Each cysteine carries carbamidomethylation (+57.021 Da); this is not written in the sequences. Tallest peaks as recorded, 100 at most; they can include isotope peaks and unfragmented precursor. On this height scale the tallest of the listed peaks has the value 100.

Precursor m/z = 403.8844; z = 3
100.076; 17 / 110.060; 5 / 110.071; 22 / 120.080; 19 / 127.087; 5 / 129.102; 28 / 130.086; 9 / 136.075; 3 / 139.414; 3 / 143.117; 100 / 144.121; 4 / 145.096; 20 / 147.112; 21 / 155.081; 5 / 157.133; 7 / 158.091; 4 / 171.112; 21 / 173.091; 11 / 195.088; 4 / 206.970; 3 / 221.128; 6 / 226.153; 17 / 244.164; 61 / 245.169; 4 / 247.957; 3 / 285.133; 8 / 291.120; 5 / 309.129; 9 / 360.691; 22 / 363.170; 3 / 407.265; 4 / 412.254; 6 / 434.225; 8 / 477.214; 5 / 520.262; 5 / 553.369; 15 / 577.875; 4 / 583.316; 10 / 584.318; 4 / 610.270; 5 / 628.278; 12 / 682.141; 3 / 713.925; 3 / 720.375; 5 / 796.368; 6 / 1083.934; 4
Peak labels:
ion	m/z
y_1 +K	147.112
y_2 +P	244.164
y_4 +PA	412.254
y_6 +GN	583.316
y_7 +H	720.375
y_7(2+)	360.691
y_8(2+) +F	434.225
y_10(2+) +AT	520.262
b_2 +AV	171.112
y_1-H2O	129.102
y_1-NH3	130.086
y_2-H2O	226.153
a_2	143.117
AT-CO internal	145.096
AT-H2O internal	155.081
AT internal	173.091
HG internal	195.088
FH internal	285.133
HGN internal	309.129
imm(H)	110.071
imm(F)	120.080
a_2 iso1	144.121
y_2 iso1	245.169
y_6 iso1	584.318
Suggested sequence: AVATFHGNPAPK 99%
Mods: none
Elemental formula: C55H84N16O15
Error: +1.0 ppm
Intensity explained: 77%
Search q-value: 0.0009
Precursor neutral mass: 1208.631 Da
Residues whose order the peaks leave open: A1-V2, A3-T4, G7-N8, P9-A10

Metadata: The digest was prepared with trypsin. These are HCD spectra acquired on Q Exactive.